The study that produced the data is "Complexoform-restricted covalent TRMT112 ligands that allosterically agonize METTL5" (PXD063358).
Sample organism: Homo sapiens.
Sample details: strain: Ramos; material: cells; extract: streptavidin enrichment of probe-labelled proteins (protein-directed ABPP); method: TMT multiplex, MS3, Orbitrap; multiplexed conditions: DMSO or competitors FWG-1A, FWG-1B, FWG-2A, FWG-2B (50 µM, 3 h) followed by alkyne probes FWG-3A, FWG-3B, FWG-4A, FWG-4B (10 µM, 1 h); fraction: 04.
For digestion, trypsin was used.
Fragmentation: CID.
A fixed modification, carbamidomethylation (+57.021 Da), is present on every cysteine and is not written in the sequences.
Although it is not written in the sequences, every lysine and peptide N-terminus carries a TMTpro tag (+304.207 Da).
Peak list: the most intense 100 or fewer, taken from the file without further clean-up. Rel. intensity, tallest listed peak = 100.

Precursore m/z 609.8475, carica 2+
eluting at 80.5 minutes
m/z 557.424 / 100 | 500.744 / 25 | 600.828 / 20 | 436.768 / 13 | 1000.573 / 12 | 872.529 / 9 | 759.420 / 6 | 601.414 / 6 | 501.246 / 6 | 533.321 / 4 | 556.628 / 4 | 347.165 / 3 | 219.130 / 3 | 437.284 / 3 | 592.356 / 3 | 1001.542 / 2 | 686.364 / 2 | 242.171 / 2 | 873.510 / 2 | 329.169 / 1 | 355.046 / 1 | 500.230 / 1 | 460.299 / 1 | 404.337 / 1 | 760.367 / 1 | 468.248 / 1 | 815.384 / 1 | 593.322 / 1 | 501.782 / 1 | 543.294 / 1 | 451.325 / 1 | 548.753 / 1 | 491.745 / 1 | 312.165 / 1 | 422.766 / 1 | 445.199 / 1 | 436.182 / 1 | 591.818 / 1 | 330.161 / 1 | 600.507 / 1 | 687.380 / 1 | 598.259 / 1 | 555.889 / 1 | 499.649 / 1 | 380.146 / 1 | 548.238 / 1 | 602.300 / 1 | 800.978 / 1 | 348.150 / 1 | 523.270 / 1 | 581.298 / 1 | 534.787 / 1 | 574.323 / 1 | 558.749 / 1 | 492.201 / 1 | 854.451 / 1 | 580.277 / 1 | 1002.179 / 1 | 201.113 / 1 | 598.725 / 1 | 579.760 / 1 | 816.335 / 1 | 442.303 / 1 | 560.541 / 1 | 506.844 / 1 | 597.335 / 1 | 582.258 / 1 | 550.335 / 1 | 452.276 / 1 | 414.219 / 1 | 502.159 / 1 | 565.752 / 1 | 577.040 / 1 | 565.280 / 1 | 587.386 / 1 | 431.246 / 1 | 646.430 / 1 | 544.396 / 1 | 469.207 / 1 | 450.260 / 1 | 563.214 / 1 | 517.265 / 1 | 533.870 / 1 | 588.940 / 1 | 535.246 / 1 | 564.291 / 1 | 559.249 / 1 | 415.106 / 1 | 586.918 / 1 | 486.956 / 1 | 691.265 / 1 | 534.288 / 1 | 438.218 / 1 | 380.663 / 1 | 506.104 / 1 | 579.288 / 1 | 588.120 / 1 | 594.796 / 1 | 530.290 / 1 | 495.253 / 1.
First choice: VEPEIQLS
Probability: 99%
Modified residues: only the fixed ones
Formula: C48[13C]7H92N10[15N]2O18
Calculated monoisotopic mass: 1217.6828 Da
Cleavages seen: 5 of 7
Order not shown by the fragments: P3-E4, L7-S8
Fragment assignments:
y_2	219.130
y_3-H2O	329.169
y_3-NH3	330.161
PEIQ internal	468.248
b_2	533.321
p-H2O++	600.828
y_6	686.364
b_4	759.420
y_7	815.384
b_5	872.529
b_6	1000.573